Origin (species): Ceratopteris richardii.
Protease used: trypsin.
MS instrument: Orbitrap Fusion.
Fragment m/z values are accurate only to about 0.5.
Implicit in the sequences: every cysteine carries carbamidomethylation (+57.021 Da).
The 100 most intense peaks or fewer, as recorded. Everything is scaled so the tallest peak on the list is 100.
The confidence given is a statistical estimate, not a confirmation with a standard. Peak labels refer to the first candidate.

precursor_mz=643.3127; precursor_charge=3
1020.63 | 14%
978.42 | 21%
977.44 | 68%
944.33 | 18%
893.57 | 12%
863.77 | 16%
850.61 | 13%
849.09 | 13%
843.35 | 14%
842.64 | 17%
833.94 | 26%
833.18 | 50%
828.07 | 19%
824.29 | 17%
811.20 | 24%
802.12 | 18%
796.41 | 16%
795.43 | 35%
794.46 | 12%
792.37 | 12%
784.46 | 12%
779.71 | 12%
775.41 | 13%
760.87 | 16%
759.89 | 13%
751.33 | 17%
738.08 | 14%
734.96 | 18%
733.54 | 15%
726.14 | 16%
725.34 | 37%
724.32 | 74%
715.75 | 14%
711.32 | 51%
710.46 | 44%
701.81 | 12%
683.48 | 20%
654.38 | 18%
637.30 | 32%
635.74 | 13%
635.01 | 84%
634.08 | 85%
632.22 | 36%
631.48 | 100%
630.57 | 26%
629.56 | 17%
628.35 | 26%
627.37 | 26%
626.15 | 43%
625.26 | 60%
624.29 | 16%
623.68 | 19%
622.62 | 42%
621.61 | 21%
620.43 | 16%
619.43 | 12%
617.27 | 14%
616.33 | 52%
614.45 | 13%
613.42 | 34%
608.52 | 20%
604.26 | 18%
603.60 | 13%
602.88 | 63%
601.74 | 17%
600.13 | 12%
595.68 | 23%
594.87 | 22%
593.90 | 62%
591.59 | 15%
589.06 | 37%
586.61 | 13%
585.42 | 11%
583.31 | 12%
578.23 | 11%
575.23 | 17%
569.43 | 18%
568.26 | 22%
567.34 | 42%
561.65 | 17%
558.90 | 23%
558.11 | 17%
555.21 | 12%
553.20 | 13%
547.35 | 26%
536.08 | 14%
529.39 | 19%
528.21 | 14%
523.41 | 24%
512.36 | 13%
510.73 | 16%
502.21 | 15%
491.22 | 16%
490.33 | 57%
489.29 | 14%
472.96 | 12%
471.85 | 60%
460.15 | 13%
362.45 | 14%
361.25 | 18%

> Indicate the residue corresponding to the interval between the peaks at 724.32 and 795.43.
The gap comes to 71.11. The residue that fits is alanine (A), residue mass 71.04.

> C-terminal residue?
Arginine, R.

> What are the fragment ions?
361.25: y3+ +SVR, 490.33: y4+ +E, 724.32: y6+ +SF, 795.43: y7+ +A, 512.36: y9++ +DL, 811.20: y14++, 792.37: b7+, 510.73: b9++ +LD, 567.34: b10++ +L, 602.88: b11++ +A, 784.46: b14++ +SFE, 828.07: b15++ +S, 637.30: y5+ or y11++, 491.22: y4+ isotope, 725.34: y6+ isotope, 796.41: y7+ isotope

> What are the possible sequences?
GSYTVM(ox)HLDLASFESVR, probability 0.99

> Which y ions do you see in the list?
y3, y4, y6, y7, y9 and y14.

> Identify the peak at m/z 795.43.
The signal at m/z 795.43 is annotated y7+: the last 7 residues (ASFESVR), charge 1+.

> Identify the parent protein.
NADPH-protochlorophyllide oxidoreductase (KP509_22G046200, A0A8T2S5M8), residues 130 to 146.